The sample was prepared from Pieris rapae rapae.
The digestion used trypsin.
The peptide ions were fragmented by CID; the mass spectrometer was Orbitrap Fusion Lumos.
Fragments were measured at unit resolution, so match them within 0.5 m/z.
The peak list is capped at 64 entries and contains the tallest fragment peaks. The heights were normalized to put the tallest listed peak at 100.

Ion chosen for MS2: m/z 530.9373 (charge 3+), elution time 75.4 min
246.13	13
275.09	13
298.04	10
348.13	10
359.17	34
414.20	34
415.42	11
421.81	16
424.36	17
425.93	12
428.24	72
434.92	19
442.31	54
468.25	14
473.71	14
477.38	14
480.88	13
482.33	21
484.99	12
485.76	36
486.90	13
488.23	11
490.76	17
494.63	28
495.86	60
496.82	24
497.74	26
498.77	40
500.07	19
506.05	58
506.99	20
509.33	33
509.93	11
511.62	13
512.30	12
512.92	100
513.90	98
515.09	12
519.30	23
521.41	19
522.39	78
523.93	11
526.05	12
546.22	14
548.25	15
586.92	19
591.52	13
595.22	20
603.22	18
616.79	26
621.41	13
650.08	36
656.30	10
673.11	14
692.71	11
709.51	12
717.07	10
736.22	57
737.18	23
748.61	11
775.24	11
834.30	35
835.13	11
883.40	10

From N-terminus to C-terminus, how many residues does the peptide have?
Number of residues: 13.

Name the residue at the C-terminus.
It is arginine (R).

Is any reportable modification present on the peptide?
Yes, specifically oxidation on M7.

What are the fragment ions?
246.13 y2 +AR | 359.17 y3 +L | 506.05 y4 +F | 736.22 y6 +DD | 883.40 y7 +M(ox) | 442.31 y7(2+) | 498.77 y8(2+) +L | 548.25 y9(2+) +V | 650.08 y11(2+) +GF | 595.22 b5 | 298.04 b5(2+) | 428.24 b7(2+) +LM(ox) | 485.76 b8(2+) +D | 616.79 b10(2+) +DF | 673.11 b11(2+) +L | 488.23 y4-H2O | 603.22 y5-H2O | 506.99 y4 M+1 | 737.18 y6 M+1

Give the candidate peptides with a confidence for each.
YKGFVLM(ox)DDFLAR (prob. 99%)

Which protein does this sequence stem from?
Uncharacterized protein (PMACD_LOCUS2881, A0A821NLR2, Pieris macdunnoughi), residues 174 to 186.

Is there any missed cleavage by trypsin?
n = 1; after K2.

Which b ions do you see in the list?
b5, b7, b8, b10 and b11.

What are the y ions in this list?
y2, y3, y4, y6, y7, y8, y9 and y11.